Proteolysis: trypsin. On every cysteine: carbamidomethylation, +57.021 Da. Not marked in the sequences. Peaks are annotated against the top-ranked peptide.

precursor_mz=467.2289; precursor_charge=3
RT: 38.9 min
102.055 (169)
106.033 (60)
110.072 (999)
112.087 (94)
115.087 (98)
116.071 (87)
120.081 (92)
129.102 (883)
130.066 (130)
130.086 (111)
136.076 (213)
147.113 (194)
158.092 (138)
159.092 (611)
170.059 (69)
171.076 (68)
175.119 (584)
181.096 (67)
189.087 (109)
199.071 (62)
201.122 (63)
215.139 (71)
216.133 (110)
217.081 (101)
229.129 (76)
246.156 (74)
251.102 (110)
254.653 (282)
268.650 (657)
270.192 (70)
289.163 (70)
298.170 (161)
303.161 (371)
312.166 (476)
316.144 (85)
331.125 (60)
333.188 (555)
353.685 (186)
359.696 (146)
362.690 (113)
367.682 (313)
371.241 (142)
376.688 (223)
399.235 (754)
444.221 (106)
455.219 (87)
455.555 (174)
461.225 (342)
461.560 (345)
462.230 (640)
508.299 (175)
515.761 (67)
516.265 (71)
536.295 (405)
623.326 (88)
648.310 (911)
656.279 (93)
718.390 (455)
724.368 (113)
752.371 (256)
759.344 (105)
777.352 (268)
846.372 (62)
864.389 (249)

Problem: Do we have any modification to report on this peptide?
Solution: None.

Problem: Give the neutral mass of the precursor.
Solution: 1398.665 Da. Working: subtract the proton mass 1.00728 from the m/z, then multiply by 3.

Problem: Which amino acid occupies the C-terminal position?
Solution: It is arginine (R).

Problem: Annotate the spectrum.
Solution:
  175.119 y1 +R
  246.156 y2 +A
  333.188 y3 +S
  462.230 y4 +E
  648.310 y5 +W
  777.352 y6 +E
  864.389 y7 +S
  270.192 b2 +RL
  399.235 b3 +E
  536.295 b4 +H
  268.650 b4^2+
  623.326 b5 +S
  312.166 b5^2+
  752.371 b6 +E
  376.688 b6^2+
  158.092 y1-17
  229.129 y2-17
  444.221 y4-18
  316.144 y5-17^2+
  759.344 y6-18
  846.372 y7-18
  303.161 b5-18^2+
  367.682 b6-18^2+
  371.241 a3
  508.299 a4
  724.368 a6
  461.225 parent-18^3+
  189.087 internal SE-28
  199.071 internal SE-18
  217.081 internal SE
  102.055 imm(E)
  110.072 imm(H)
  112.087 imm(R-17)
  159.092 imm(W)
  461.560 parent-18^3+ isotope

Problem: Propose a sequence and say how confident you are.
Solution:
#1 RLEHSEWESAR, probability 0.99

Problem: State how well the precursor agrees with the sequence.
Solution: We calculate m/z 467.2286, so the error is +0.6 ppm.

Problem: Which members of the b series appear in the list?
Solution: b2, b3, b4, b5 and b6.